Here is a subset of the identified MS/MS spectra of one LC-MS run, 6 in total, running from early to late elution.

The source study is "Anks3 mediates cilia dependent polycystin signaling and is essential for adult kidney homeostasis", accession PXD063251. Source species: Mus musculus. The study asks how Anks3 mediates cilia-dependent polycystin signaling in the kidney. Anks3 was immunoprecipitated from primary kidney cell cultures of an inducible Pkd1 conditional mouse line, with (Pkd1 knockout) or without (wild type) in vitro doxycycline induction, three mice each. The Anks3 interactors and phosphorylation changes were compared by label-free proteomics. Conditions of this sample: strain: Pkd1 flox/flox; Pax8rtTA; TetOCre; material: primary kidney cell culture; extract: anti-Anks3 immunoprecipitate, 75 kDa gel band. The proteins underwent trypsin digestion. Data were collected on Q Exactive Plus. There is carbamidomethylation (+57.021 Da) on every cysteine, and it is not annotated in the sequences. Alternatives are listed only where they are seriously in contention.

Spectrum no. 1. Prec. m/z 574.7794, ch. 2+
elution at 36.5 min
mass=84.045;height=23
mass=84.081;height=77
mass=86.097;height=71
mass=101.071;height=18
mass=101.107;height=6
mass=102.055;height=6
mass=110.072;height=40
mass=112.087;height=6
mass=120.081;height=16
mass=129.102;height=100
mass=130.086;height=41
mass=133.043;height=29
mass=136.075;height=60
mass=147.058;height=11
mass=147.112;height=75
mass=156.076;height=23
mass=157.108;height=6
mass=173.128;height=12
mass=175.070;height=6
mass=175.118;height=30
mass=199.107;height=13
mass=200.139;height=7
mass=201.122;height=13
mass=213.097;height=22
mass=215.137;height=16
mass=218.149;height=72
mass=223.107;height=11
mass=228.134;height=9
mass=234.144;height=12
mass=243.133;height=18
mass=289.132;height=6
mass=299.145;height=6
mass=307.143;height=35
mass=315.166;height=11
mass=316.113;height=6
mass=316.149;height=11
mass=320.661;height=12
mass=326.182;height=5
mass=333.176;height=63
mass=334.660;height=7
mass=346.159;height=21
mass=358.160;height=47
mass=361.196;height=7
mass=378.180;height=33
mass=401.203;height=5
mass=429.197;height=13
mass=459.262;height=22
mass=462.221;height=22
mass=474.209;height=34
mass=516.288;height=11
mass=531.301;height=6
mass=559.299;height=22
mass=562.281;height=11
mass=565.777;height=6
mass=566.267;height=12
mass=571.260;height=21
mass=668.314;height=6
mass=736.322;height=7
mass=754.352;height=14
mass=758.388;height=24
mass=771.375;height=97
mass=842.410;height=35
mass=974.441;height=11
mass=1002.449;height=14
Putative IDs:
- RPFSAPDACK 90%
Modifications: only the fixed ones
Monoisotopic mass: 1147.5444 Da
Matched intensity: 42%
Bonds covered: 4 of 9
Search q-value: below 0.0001
Precursor neutral mass: 1147.544 Da
Ions assigned: 84.081 is imm. K-NH3, 101.107 is imm. K, 112.087 is imm. R-NH3, 120.081 is imm. F, 129.102 is y1-H2O, 130.086 is y1-NH3, 133.043 is imm. C(cam), 147.112 is y1, 289.132 is y2-H2O, 307.143 is y2, 378.180 is y3, 531.301 is a5, 559.299 is b5, 565.777 is precursor-H2O 2+, 566.267 is precursor-NH3 2+, 754.352 is b7-NH3, 771.375 is b7, 842.410 is b8, 974.441 is y9-H2O, 1002.449 is b9

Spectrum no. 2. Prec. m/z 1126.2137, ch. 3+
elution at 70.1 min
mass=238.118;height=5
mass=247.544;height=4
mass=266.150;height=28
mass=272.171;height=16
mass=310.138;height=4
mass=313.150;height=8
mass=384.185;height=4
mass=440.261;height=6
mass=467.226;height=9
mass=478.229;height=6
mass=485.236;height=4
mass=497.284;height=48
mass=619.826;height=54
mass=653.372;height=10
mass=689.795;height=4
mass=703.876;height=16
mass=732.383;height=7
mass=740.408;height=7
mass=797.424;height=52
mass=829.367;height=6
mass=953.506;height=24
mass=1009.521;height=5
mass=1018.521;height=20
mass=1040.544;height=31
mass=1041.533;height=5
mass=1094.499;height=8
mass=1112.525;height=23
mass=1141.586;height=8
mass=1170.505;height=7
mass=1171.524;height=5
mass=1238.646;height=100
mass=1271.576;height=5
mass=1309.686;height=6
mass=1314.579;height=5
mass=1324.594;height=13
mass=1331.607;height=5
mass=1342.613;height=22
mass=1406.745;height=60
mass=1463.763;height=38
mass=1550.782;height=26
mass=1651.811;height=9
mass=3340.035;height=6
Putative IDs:
- ETPPAPTSGTTSGSAPASGATSGPAPTSGVGSGVGPAPR 90%
Modifications: none
Monoisotopic mass: 3375.6179 Da
Matched intensity: 84%
Bonds covered: 17 of 38
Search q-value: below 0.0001
Precursor neutral mass: 3375.619 Da
Ions assigned: 266.150 is int PPA, 272.171 is y2, 310.138 is b3-H2O, 313.150 is int GSAP, 384.185 is int PASGA, 440.261 is y4, 478.229 is b5-H2O, 485.236 is int PASGAT, 497.284 is y5, 619.826 is y14 2+, 653.372 is y7, 703.876 is y16 2+, 732.383 is y17 2+, 740.408 is y8, 797.424 is y9, 953.506 is y11, 1040.544 is y12, 1141.586 is y13, 1238.646 is y14, 1271.576 is b14, 1309.686 is y15, 1324.594 is b15-H2O, 1342.613 is b15, 1406.745 is y16, 1463.763 is y17, 1550.782 is y18, 1651.811 is y19

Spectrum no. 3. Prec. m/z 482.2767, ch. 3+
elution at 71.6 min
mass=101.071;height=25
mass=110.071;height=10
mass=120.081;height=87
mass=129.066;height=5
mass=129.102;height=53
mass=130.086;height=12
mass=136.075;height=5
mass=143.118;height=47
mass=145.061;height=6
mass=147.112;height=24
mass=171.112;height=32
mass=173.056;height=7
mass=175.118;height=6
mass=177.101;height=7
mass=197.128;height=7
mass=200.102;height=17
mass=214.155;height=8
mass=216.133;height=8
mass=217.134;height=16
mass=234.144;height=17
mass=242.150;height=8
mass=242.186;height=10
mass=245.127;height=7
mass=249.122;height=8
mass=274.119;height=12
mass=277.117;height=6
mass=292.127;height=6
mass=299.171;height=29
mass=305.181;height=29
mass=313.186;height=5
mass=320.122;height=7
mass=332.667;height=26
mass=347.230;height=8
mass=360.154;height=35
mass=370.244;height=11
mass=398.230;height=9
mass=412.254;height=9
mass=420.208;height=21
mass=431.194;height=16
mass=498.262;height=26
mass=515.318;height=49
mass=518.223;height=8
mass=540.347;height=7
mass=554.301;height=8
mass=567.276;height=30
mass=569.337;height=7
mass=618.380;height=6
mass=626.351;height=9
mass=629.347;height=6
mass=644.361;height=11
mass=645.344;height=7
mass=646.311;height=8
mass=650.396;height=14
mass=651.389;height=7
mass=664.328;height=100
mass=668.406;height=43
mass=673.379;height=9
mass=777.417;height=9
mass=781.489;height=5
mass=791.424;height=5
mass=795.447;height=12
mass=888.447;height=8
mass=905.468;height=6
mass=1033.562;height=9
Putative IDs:
- VAQIKQIPFDASK 99%
Modifications: none
Monoisotopic mass: 1443.8086 Da
Matched intensity: 75%
Bonds covered: 12 of 12
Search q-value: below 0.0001
Precursor neutral mass: 1443.808 Da
Ions assigned: 101.071 is imm. Q, 120.081 is imm. F, 129.102 is y1-H2O, 130.086 is y1-NH3, 143.118 is a2, 147.112 is y1, 171.112 is b2, 200.102 is int AQ, 214.155 is int QI-CO, 216.133 is y2-H2O, 217.134 is int PF-CO, 234.144 is y2, 242.150 is int QI, 242.186 is int IK, 245.127 is int PF, 299.171 is b3, 305.181 is y3, 313.186 is int AQI, 332.667 is y6 2+, 360.154 is int PFD, 370.244 is int QIK, 412.254 is b4, 420.208 is y4, 431.194 is int PFDA, 518.223 is int PFDAS, 540.347 is b5, 567.276 is y5, 629.347 is y11-NH3 2+, 650.396 is b6-H2O, 664.328 is y6, 668.406 is b6, 673.379 is y12 2+, 777.417 is y7, 781.489 is b7, 888.447 is y8-NH3, 905.468 is y8, 1033.562 is y9

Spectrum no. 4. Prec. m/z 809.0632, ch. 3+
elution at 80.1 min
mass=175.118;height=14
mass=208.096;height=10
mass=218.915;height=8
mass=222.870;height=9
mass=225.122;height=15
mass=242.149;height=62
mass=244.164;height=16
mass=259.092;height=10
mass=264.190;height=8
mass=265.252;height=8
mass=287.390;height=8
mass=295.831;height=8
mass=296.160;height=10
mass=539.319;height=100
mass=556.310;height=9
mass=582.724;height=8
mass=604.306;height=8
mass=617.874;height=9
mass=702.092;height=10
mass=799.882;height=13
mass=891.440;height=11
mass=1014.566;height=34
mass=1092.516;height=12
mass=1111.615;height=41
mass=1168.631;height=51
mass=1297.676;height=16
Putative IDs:
- LQAADEEEELEGPPSYKPPTPK 90%
Modifications: none
Monoisotopic mass: 2424.1697 Da
Matched intensity: 74%
Bonds covered: 7 of 21
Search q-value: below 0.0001
Precursor neutral mass: 2424.168 Da
Ions assigned: 225.122 is b2-NH3, 242.149 is b2, 244.164 is y2, 259.092 is int EE, 296.160 is b3-NH3, 539.319 is y5, 556.310 is y10 2+, 1014.566 is y9, 1092.516 is y20 2+, 1111.615 is y10, 1168.631 is y11, 1297.676 is y12

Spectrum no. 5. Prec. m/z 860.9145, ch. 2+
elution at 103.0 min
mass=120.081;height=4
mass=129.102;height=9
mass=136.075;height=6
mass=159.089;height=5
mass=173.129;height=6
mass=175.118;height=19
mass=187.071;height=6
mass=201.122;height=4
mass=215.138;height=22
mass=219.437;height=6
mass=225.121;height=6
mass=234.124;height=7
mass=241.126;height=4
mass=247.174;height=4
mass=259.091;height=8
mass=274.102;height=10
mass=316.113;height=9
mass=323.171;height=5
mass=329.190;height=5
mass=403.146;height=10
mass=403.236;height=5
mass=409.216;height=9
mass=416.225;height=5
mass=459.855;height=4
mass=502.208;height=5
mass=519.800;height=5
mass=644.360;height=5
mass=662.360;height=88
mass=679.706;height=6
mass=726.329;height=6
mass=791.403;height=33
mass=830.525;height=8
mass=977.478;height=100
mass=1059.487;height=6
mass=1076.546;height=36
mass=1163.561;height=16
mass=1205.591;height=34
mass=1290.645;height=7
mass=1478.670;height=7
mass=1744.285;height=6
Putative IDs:
- ELSGEEVWEPGVAYR 99%
Modifications: none
Monoisotopic mass: 1719.8104 Da
Matched intensity: 78%
Bonds covered: 8 of 14
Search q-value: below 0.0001
Precursor neutral mass: 1719.814 Da
Ions assigned: 136.075 is imm. Y, 159.089 is imm. W, 173.129 is int LS-CO, 175.118 is y1, 187.071 is int GE, 201.122 is int LS, 215.138 is a2, 225.121 is b2-H2O, 259.091 is int EE, 274.102 is int SGE, 316.113 is int GEE, 403.146 is int SGEE, 409.216 is y3, 662.360 is y6, 726.329 is b7-H2O, 791.403 is y7, 977.478 is y8, 1076.546 is y9, 1205.591 is y10, 1478.670 is y13

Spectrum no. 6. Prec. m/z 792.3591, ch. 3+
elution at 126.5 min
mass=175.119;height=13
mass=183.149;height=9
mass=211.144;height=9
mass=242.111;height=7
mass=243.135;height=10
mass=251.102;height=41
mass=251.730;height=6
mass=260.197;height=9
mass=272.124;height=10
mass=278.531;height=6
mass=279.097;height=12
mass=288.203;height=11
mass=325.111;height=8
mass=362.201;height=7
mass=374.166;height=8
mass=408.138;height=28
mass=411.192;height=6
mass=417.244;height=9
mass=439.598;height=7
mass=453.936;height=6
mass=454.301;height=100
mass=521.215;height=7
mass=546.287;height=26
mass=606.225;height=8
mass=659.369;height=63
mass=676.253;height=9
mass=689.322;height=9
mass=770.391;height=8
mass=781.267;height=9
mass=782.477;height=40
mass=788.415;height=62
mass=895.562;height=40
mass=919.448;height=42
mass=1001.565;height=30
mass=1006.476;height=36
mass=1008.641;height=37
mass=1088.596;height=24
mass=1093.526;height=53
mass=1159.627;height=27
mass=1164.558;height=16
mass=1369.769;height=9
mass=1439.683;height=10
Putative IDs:
- EGSSFEGLESSTASSMELEELR 99%
Modifications: none
Monoisotopic mass: 2374.0482 Da
Matched intensity: 42%
Bonds covered: 11 of 21
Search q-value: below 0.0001
Precursor neutral mass: 2374.055 Da
Ions assigned: 175.119 is y1, 243.135 is int LE, 288.203 is y2, 417.244 is y3, 546.287 is y4, 659.369 is y5, 676.253 is b7-H2O, 770.391 is y6-H2O, 788.415 is y6, 919.448 is y7, 1006.476 is y8, 1093.526 is y9, 1164.558 is y10, 1439.683 is y13